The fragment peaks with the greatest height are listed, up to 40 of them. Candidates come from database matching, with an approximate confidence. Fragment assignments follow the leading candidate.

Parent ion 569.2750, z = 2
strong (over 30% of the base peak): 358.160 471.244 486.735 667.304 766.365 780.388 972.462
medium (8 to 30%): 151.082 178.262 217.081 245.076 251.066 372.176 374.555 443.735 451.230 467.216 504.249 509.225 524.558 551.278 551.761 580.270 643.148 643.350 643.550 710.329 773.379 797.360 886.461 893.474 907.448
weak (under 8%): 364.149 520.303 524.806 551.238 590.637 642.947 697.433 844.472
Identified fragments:
y(3) 451.23
y(4) 580.27
y(5) 667.30
y(6) 780.39
y(7) 893.47
b(2) 245.08
b(3) 358.16
b(4) 471.24
b(8) 972.46
b(8)²⁺ 486.74
a(2) 217.08
Suggested sequence: DEIISEERF [0.99]
Modifications: none
Matched intensity: 53%
Cleavages seen: 6 of 8
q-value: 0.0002

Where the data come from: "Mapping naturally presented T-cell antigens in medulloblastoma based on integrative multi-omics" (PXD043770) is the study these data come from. Organism: Homo sapiens. Recorded for this sample: material: brain tumor tissue; clinical group: medulloblastoma; extract: HLA class I immunoprecipitation (W6/32). A protease was not used on the sample before the peptides were measured. Acquisition details: instrument Orbitrap Fusion Lumos, fragmentation CID.